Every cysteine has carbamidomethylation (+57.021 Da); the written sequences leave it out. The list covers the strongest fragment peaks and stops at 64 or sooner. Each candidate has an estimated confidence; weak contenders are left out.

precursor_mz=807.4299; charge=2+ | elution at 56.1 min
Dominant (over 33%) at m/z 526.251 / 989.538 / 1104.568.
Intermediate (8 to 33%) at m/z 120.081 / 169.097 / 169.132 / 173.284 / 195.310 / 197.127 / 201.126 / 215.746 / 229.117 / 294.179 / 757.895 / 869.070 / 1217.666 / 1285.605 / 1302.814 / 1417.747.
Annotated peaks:
* 120.081 = Imm-F
* 169.097 = int PA
* 169.132 = a2
* 197.127 = b2
* 229.117 = int LD
* 526.251 = int PAELD
* 757.895 = y13²⁺
* 989.538 = y8
* 1104.568 = y9
* 1217.666 = y10
* 1417.747 = y12
Rank 1: VPAELDPLNETIFR
Estimated confidence: good
Explained intensity: 69%
Cleavages seen: 5 of 13
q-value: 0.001
From protein: Homeobox domain-containing protein (ceh-74, Q23269)
Stretches of unproven order: A3-E4, P7-R14

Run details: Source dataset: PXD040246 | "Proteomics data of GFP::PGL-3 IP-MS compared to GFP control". The origin of the sample is Caenorhabditis elegans. Sample details: material: embryos; treatment: heat stress (26 °C); extract: GFP-Trap immunoprecipitation. The digest was prepared with trypsin. Spectra were acquired by HCD fragmentation; the instrument was Orbitrap Exploris 480.